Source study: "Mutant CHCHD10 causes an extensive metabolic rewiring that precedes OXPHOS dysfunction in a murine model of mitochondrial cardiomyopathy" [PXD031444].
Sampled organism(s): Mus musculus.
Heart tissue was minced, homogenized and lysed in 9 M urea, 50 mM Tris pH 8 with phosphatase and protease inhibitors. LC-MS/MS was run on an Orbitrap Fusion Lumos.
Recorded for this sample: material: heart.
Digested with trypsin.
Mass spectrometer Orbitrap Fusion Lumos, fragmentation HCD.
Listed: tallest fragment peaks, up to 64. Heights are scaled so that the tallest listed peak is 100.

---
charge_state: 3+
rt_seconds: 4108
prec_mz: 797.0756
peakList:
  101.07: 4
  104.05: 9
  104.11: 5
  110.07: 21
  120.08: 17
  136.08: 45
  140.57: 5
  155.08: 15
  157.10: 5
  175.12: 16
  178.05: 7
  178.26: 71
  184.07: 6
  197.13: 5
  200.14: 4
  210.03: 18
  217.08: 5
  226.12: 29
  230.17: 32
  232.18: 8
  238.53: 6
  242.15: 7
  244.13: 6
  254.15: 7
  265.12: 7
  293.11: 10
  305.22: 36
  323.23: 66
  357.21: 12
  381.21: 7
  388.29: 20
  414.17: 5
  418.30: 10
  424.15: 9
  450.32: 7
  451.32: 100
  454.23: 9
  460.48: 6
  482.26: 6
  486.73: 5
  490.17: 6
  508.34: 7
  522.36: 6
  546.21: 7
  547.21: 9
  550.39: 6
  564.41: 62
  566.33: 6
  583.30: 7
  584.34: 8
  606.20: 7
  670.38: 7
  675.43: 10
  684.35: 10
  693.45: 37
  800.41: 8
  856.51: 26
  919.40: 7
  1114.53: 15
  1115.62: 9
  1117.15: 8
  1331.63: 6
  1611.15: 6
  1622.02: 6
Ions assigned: 451.32 [y1 +K[TMTpro]], 564.41 [y2 +I], 693.45 [y3 +E], 856.51 [y4 +Y], 1115.62 [y7 +GAM], 244.13 [b3 +ATA], 357.21 [b4 +I], 584.34 [b6 +QV], 800.41 [b8 +TD], 1331.63 [b14], 675.43 [y3-H2O], 155.08 [b2-H2O], 226.12 [b3-H2O], 566.33 [b6-H2O], 217.08 [int(TD)], 242.15 [int(IQ)], 265.12 [int(YE-CO)], 293.11 [int(YE)], 424.15 [int(MYE)], 101.07 [Q immonium], 104.05 [M immonium], 136.08 [Y immonium], 305.22 [cleaved tag]
Suggested sequence: ATAIQVTDISGGC[Carbamidomethyl]GAMYEIK[TMTpro], 99%
Formula: C96[13C]7H170N24[15N]2O34S2 | Mass error: +2.5 ppm | Bonds covered: 10 of 19 | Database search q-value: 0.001 | From protein: BolA-like protein 3 (Bola3, Q8CEI1) | Position in protein: 50-69 | Neutral mass: 2388.205 Da | Order not shown by the fragments: A1-A3, Q5-V6, T7-D8, I9-C13, A15-M16